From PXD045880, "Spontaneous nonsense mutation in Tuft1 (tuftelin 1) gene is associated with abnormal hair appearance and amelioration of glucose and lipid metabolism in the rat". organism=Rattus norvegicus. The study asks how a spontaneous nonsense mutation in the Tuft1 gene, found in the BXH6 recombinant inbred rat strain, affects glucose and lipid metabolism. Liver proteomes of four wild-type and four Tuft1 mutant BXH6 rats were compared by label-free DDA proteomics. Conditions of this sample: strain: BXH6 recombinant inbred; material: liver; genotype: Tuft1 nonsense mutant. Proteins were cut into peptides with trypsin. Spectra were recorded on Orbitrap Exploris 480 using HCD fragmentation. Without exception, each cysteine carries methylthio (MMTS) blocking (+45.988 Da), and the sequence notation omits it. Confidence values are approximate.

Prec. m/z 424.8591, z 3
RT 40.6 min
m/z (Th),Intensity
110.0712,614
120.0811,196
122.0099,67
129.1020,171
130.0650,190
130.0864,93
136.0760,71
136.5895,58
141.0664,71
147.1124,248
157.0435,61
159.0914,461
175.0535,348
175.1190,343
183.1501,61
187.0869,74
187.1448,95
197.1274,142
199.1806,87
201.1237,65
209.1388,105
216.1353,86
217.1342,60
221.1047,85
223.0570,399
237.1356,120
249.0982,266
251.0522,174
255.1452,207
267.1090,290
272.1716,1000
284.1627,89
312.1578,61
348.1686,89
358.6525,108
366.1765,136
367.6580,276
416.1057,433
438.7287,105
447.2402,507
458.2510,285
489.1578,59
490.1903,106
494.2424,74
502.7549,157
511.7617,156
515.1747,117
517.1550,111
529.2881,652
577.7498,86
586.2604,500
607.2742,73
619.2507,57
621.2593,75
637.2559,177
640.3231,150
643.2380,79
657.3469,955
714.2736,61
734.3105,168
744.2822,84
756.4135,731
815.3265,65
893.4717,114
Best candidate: TCEHVQAWPR (prob. 0.99)
Formula: C54H81N17O15S2
Calculated mass: 1271.5539 Da
Error: +1.2 ppm
Cleavages seen: 9 of 9
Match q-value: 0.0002
Species: Rattus norvegicus
Measured neutral mass: 1271.555 Da
Residues the ladder does not order: none
Ion assignments: imm. H at 110.0712, y2++ at 136.5895, imm. W at 159.0914, y1 at 175.1190, internal-HV-CO at 209.1388, a2 at 223.0570, internal-HV at 237.1356, internal-EH-H2O at 249.0982, b2 at 251.0522, y2-NH3 at 255.1452, internal-EH at 267.1090, y2 at 272.1716, internal-EHV-H2O at 348.1686, internal-EHV at 366.1765, internal-CEH at 416.1057, y7-NH3++ at 438.7287, y7++ at 447.2402, y3 at 458.2510, a4 at 489.1578, y8-H2O++ at 502.7549, y8++ at 511.7617, internal-CEHV at 515.1747, b4 at 517.1550, y4 at 529.2881, y9-NH3++ at 577.7498, y9++ at 586.2604, y5-NH3 at 640.3231, y5 at 657.3469, b6 at 744.2822, y6 at 756.4135, y7 at 893.4717